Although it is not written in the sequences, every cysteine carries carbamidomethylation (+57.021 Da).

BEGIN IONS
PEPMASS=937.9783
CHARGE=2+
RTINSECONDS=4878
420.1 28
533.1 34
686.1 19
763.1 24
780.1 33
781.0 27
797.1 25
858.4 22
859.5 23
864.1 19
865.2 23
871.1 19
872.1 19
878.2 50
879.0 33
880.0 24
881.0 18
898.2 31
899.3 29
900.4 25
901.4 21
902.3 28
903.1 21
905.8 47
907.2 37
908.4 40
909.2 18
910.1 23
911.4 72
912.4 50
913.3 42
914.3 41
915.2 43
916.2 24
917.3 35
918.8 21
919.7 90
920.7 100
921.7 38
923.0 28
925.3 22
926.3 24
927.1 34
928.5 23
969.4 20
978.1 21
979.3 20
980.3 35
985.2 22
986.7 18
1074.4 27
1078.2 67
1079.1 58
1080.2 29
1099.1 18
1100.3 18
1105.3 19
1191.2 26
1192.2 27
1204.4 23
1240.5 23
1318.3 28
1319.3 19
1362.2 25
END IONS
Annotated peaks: y10 at 1078.2; y10 iso1 at 1079.1; y8 at 878.2; y5 at 533.1; b8-NH3 at 780.1; y8 iso1 at 879.0; b9 at 898.2; y4 at 420.1; y11 at 1191.2; y13 at 1362.2; b8 at 797.1; y7 at 763.1
Top hit: GNVELGNITVDMVLGGMR
ID confidence: very strong, 99%
Also possible: none found
Modified residues: none | Explained intensity: 22% | Cleavages seen: 8 of 17 | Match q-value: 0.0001 | Order taken from the database: G1-L5, G6-N7, M12-V13, G15-R18

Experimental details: Peptides were produced with trypsin as the protease. Fragmentation method: CID. Fragment m/z values are accurate only to about 0.5.